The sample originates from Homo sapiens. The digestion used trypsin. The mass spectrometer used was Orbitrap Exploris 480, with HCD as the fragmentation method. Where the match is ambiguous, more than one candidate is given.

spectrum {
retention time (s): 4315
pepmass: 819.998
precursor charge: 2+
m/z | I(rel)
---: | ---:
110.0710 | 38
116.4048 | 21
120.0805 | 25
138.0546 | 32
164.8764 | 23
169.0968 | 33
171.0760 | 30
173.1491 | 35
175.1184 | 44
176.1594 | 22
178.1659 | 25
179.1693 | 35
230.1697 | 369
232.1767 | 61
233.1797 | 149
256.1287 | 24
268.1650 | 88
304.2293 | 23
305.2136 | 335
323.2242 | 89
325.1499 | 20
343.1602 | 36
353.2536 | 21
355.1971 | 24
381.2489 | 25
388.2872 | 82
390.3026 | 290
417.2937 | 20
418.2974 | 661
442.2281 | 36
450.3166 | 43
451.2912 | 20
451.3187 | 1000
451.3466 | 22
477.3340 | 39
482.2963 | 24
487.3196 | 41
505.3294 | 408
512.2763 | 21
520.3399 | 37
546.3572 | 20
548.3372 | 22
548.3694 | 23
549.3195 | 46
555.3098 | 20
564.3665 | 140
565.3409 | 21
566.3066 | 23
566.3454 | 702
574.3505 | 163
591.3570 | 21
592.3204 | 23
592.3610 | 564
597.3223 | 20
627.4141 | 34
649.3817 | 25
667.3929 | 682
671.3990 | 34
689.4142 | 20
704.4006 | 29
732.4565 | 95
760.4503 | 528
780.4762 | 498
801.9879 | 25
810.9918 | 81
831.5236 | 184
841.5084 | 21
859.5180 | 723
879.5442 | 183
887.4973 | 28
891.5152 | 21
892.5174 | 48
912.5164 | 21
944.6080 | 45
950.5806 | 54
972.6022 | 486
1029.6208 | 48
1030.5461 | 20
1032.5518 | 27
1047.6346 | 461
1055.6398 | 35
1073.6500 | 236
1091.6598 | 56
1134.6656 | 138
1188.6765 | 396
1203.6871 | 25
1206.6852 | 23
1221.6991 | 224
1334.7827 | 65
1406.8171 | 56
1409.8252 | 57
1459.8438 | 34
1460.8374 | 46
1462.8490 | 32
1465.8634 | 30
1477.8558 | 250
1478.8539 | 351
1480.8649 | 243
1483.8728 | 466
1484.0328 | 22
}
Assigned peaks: 169.10 (internal-PA); 256.13 (internal-SPA); 268.17 (internal-PAV); 305.21 (whole tag); 343.16 (internal-SSPA); 355.20 (internal-SPAV); 381.25 (internal-PAVI); 390.30 (a1); 418.30 (b1); 451.32 (y1); 477.33 (a2); 482.30 (internal-PAVIT); 487.32 (b2-H2O); 505.33 (b2); 548.34 (y2-H2O); 549.32 (y2-NH3); 564.37 (a3); 566.35 (y2); 574.35 (b3-H2O); 592.36 (b3); 597.32 (internal-PAVITD); 649.38 (y3-H2O); 667.39 (y3); 671.40 (b4-H2O); 689.41 (b4); 732.46 (a5); 760.45 (b5); 780.48 (y4); 810.99 (prec-H2O(2+)); 831.52 (a6); 841.51 (b6-H2O); 859.52 (b6); 879.54 (y5); 944.61 (a7); 950.58 (y6); 972.60 (b7); 1029.62 (y7-H2O); 1047.63 (y7); 1055.64 (b8-H2O); 1073.65 (b8); 1134.67 (y8); 1188.68 (b9); 1203.69 (y9-H2O); 1221.70 (y9)
Peptide: (+304.21)-LSSPAVITDK(+304.21)
Confidence in the match: secure, 99%
Next best: nothing close
Chemical formula: C61[13C]14H129N13[15N]4O22; Calculated mass: 1637.9849 Da; Explained intensity: 74%; Source protein: Plasminogen (PLG, P00747); Residues: 671-680; Species: Homo sapiens; Measured neutral mass: 1637.981 Da